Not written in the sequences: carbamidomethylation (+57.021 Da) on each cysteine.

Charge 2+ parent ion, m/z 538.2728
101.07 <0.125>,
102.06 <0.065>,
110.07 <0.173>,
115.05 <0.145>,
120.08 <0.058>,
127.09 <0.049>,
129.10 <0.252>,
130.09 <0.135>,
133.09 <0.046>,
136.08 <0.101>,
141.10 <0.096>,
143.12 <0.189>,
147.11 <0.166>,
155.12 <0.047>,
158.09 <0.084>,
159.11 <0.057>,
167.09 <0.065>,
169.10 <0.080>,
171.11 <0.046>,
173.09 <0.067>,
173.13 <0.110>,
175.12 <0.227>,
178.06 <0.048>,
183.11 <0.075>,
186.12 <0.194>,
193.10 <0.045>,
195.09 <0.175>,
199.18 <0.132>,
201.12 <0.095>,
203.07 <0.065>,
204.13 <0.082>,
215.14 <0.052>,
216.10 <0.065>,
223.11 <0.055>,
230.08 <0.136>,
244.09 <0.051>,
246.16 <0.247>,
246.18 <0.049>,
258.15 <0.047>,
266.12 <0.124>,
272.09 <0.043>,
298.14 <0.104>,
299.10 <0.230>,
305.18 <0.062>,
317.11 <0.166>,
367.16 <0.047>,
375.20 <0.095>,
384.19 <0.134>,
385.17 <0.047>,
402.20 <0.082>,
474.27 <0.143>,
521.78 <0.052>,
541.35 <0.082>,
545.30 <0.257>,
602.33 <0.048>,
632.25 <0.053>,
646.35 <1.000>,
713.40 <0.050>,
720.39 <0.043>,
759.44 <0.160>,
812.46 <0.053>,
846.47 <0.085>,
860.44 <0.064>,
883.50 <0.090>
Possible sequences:
1) GGDSITAVEAR 0.99
Calculated mass: 1074.5306 Da | Mass error: +0.5 ppm | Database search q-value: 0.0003
Interpreted peaks:
- 175.12: y1
- 246.16: y2
- 375.20: y3
- 474.27: y4
- 545.30: y5
- 646.35: y6
- 759.44: y7
- 846.47: y8
- 115.05: b2
- 230.08: b3
- 317.11: b4
- 158.09: y1-NH3
- 299.10: b4-H2O
- 143.12: AV-CO internal
- 171.11: AV internal
- 173.09: TA internal
- 173.13: SI-CO internal
- 183.11: SI-H2O internal
- 201.12: SI internal
- 203.07: DS internal
- 215.14: IT internal
- 102.06: Imm-E

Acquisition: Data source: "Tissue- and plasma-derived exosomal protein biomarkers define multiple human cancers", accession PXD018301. Species in the dataset: Homo sapiens and Mus musculus. The protein sample was treated with trypsin for digestion. Fragmentation was carried out by HCD.